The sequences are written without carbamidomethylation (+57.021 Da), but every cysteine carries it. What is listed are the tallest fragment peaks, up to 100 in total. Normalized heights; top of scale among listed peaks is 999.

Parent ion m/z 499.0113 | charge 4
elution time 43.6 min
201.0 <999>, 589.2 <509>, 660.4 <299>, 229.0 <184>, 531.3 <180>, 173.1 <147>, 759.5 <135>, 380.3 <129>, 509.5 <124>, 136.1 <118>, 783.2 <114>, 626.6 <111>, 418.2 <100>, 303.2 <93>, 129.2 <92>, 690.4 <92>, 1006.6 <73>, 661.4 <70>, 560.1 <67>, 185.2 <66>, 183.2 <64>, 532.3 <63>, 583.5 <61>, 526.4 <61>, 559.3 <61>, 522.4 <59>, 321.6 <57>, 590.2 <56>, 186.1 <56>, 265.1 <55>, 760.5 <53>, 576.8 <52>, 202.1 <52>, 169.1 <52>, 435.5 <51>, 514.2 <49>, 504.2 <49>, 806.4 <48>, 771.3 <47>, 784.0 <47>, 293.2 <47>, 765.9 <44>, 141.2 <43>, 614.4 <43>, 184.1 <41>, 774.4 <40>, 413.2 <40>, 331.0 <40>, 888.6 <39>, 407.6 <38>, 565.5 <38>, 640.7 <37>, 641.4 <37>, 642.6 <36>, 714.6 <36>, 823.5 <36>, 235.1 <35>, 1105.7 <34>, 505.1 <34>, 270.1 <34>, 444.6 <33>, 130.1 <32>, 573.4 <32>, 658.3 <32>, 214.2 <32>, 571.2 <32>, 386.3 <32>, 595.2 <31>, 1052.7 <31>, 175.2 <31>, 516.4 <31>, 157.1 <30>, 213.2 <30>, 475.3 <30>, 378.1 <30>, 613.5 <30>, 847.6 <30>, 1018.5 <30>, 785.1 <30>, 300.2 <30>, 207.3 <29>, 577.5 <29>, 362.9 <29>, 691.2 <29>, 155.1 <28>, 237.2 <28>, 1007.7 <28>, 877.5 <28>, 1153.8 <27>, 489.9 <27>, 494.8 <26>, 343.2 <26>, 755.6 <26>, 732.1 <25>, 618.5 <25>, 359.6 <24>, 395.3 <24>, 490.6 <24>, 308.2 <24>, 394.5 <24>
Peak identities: 303.2 y2, 418.2 y3, 531.3 y4, 660.4 y5, 759.5 y6, 380.3 y6(2+), 576.8 y9(2+), 690.4 y11(2+), 783.2 y13(2+), 589.2 y15(3+), 229.0 b2, 300.2 b3, 129.2 y1-H2O, 201.0 a2, 626.6 y10(2+) or y16(3+), 136.1 immonium Y, 532.3 y4 M+1, 661.4 y5 M+1, 760.5 y6 M+1
Interpretation: DLAEGQKVTYEVEIDRK
Estimated probability: 0.99
Lower-ranked matches: n/a
Modifications: none
Molecular formula: C86H141N23O31
Cleavages seen: 10 of 16
Measured neutral mass: 1992.016 Da

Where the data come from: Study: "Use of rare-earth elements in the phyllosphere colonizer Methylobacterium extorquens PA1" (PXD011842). The sample derives from Methylorubrum extorquens PA1. Protease used: trypsin. Instrument used: Orbitrap Fusion. Fragmentation used: HCD. MS2 resolution: low (0.5 m/z tolerance).